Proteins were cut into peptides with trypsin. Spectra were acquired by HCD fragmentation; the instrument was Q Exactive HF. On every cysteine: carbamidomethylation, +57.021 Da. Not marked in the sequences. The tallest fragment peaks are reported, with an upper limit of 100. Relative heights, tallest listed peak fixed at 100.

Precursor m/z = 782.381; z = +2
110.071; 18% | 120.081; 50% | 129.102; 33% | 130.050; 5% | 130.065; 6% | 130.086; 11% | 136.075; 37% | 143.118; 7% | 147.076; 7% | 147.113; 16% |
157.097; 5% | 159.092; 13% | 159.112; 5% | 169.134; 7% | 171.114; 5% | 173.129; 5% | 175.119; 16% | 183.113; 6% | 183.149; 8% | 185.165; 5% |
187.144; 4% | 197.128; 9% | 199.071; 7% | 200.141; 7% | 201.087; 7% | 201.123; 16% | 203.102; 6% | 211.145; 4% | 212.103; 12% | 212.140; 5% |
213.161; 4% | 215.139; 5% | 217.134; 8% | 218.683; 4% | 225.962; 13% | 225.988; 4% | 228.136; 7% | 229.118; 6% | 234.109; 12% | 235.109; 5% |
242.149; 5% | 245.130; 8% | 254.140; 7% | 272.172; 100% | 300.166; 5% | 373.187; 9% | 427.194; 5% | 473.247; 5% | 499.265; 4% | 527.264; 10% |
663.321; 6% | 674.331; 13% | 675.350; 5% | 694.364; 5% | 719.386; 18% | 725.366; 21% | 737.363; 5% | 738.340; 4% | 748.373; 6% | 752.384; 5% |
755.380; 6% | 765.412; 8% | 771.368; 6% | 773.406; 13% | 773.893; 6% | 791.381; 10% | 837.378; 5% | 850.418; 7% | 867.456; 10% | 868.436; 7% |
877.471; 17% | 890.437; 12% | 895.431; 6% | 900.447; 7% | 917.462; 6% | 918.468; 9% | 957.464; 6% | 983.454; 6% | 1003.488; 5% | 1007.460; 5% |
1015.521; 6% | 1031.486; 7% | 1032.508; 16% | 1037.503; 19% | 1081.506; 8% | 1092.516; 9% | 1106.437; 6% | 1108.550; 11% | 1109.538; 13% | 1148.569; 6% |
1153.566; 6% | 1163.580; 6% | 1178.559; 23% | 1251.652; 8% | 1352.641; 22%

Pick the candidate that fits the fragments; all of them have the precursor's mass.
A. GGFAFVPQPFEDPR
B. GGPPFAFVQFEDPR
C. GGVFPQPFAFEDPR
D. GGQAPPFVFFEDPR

B
Matched b and y ion counts: 4 for A, 13 for B, 4 for C and 5 for D.

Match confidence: 0.99
Labelled peaks:
120.081: imm. F
175.119: y1+
212.103: b3+
272.172: y2+
499.265: a6+
527.264: b6+
663.321: y5+
674.331: b7+
725.366: y12++
755.380: b8-H2O+
773.406: b8+
791.381: y6+
890.437: y7+
1031.486: b10-NH3+
1037.503: y8+
1108.550: y9+
1352.641: y11+